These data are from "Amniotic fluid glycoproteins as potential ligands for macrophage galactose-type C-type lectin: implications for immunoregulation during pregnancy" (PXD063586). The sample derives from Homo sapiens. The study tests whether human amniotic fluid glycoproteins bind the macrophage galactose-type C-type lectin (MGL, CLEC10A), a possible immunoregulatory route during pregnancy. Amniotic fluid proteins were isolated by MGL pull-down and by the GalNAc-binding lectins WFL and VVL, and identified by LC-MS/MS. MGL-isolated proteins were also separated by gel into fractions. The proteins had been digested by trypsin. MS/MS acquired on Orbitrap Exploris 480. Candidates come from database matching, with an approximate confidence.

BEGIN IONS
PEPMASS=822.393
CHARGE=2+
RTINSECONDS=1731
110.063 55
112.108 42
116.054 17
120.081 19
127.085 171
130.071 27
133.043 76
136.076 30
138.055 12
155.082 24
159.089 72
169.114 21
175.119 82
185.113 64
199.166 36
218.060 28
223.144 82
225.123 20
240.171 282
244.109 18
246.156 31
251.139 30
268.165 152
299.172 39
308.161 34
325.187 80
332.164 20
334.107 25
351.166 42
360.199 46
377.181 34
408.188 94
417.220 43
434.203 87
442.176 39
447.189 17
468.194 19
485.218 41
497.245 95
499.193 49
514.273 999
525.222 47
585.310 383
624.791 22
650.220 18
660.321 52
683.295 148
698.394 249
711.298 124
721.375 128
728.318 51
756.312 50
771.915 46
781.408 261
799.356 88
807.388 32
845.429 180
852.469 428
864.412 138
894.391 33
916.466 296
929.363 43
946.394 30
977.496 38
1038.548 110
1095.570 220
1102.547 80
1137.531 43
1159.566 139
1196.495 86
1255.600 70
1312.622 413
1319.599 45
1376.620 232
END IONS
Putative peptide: [+26.0157]-QLGC[+57.0215]GWAM[+15.9949]LAPGNAR
Estimated probability: 80%
Also possible: none of these - 20%
Precursor neutral mass: 1642.771 Da
Assignments:
ion	m/z
y1	175.12
y2	246.16
y3	360.20
y4	417.22
y5	514.27
y6	585.31
y7	698.39
y8	845.43
y9	916.47
y10	1102.55
y11	1159.57
y12	1319.60
y13	1376.62
b1	155.08
b2	268.17
b3	325.19
b4	485.22
b6	728.32
b7	799.36
b8	946.39
y5-NH3	497.25
y9-CH4SO	852.47
y10-CH4SO	1038.55
y11-CH4SO	1095.57
y12-CH4SO	1255.60
y13-CH4SO	1312.62
b2-NH3	251.14
b3-NH3	308.16
b4-NH3	468.19
b6-NH3	711.30
b8-NH3	929.36
a1	127.09
a2	240.17
int(GC[+57.0215])	218.06
int(GW)	244.11
int(AM[+15.9949]L)	332.16
imm. C(cam)	133.04
imm. W	159.09